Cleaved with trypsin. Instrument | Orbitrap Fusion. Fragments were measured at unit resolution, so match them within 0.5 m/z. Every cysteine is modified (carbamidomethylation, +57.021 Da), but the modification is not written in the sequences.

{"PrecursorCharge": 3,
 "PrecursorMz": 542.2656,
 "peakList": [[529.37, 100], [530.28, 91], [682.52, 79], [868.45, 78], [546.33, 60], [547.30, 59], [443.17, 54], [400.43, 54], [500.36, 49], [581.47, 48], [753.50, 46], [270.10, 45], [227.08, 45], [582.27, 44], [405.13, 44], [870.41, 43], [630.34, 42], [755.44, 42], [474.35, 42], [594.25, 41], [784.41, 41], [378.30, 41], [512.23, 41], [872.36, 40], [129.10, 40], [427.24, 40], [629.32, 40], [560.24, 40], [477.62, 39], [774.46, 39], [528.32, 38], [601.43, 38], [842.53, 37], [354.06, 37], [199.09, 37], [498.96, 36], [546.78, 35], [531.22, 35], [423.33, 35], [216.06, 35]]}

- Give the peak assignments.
  423.33 (y3), 581.47 (y5), 682.52 (y6), 753.50 (y7), 868.45 (y8), 498.96 (y9²⁺), 443.17 (b4), 629.32 (b6), 872.36 (b8), 129.10 (y1-H2O)

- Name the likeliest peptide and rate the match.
  - KAQDSVQDATGTFEK, probability 99%

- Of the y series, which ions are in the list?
  y3, y5, y6, y7, y8 and y9.

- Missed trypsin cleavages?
  Missed after K1; count 1.

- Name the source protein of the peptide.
  Signal recognition particle receptor FtsY (ftsY, Q118A5), residues 66 to 80.

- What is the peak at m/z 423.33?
  That's y3 at m/z 423.33, in other words the last 3 residues (FEK), charge 1+.